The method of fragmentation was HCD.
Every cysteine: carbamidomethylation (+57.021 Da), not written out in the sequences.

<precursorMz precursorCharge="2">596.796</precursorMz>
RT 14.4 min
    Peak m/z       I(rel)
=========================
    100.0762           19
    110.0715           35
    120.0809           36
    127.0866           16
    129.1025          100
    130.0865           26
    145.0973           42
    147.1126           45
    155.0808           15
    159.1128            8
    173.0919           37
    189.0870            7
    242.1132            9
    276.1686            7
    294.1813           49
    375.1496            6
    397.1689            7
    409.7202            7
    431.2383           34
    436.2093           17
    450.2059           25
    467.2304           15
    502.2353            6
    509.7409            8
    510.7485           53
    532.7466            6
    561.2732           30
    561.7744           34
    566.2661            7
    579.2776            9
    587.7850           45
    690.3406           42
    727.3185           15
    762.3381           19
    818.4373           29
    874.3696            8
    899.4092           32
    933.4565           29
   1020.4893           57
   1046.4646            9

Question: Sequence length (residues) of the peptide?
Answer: It contains 10 residues.

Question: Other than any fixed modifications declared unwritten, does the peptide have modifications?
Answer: No, there is none to report.

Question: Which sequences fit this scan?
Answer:
1. ATSDKMQHFK: 0.99

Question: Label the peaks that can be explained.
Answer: 147.1126 y1, 294.1813 y2, 431.2383 y3, 690.3406 y5, 818.4373 y6, 409.7202 y6++, 933.4565 y7, 467.2304 y7++, 1020.4893 y8, 510.7485 y8++, 561.2732 y9++, 173.0919 b2, 375.1496 b4, 762.3381 b7, 899.4092 b8, 450.2059 b8++, 1046.4646 b9, 129.1025 y1-H2O, 130.0865 y1-NH3, 276.1686 y2-H2O, 502.2353 y8-NH3++, 155.0808 b2-H2O, 242.1132 b3-H2O, 145.0973 a2, 587.7850 p-H2O++, 189.0870 int TS, 110.0715 immonium H, 120.0809 immonium F, 561.7744 y9++ iso1